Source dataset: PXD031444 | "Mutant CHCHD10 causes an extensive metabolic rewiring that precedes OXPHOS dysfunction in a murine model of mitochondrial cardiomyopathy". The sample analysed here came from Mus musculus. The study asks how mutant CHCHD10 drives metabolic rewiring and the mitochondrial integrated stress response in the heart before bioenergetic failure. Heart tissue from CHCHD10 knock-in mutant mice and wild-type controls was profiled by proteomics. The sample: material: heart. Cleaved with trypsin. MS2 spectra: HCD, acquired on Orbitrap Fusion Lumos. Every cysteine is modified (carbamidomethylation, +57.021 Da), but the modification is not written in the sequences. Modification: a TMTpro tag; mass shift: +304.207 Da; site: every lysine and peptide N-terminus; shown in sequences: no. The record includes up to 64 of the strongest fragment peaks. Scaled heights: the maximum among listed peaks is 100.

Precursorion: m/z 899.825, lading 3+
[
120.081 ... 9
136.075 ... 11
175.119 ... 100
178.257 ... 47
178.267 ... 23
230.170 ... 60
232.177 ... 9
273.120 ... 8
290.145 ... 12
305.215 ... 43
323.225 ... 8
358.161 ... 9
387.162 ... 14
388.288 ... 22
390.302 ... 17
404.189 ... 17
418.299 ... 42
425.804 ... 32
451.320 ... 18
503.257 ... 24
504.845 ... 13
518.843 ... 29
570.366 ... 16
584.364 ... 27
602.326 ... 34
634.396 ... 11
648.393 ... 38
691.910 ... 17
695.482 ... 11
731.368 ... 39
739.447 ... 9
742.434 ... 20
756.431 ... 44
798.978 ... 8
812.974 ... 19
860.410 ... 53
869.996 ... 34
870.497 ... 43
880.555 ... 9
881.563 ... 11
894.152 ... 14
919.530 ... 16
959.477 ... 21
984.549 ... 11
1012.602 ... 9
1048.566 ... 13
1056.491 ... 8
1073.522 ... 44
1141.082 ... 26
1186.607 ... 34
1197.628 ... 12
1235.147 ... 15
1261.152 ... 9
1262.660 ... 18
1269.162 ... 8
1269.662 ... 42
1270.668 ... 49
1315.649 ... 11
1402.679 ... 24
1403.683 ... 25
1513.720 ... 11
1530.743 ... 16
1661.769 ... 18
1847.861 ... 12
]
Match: LKWMQSELNVEEVVNDR (prob. 99%)
Formula: C106[13C]14H195N27[15N]4O36S | Backbone bonds with an ion: 16 of 16 | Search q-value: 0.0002 | From protein: Protein MIX23 (Mix23, Q8R3Q6) | Measured neutral mass: 2696.453 Da
Annotation:
175.119	y1
273.120	y2-17
290.145	y2
305.215	intact tag
358.161	int(VEE)
387.162	y3-17
390.302	a1
404.189	y3
418.299	b1
425.804	b2(2+)
503.257	y4
518.843	b3(2+)
584.364	b4(2+)
602.326	y5
648.393	b5(2+)
691.910	b6(2+)
731.368	y6
756.431	b7(2+)
812.974	b8(2+)
860.410	y7
869.996	b9(2+)
870.497	b9(2+) M+1
894.152	precursor-17(3+)
919.530	b10(2+)
959.477	y8
1048.566	b12(2+)
1056.491	y9-17
1073.522	y9
1186.607	y10
1315.649	y11
1402.679	y12
1403.683	y12 M+1
1513.720	y13-17
1530.743	y13
1661.769	y14
1847.861	y15